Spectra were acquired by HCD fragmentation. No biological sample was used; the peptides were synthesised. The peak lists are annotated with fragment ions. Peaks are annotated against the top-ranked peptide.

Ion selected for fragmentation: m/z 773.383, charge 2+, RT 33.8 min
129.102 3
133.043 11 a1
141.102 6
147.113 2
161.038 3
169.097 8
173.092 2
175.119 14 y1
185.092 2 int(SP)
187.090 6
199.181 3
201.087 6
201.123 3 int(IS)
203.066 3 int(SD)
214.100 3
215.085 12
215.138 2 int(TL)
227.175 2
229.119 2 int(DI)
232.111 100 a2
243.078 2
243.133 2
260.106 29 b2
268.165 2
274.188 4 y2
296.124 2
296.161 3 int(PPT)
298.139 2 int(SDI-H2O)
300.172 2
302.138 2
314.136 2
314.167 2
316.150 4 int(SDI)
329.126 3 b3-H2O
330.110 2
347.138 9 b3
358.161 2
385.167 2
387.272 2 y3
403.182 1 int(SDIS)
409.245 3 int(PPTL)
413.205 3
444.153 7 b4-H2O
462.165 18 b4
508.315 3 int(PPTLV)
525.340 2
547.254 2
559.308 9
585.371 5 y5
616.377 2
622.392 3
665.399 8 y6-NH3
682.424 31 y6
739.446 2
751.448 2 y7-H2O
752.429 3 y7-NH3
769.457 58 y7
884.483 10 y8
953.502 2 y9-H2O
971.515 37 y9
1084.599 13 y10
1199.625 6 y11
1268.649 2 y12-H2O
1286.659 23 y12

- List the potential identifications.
  - C[Carbamidomethyl]VSDISDSPPTLVR, probability 99%

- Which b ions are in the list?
  b2, b3 and b4.

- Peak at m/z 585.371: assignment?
  You are looking at y5 at m/z 585.371, which corresponds to the last 5 residues (PTLVR), charge 1+.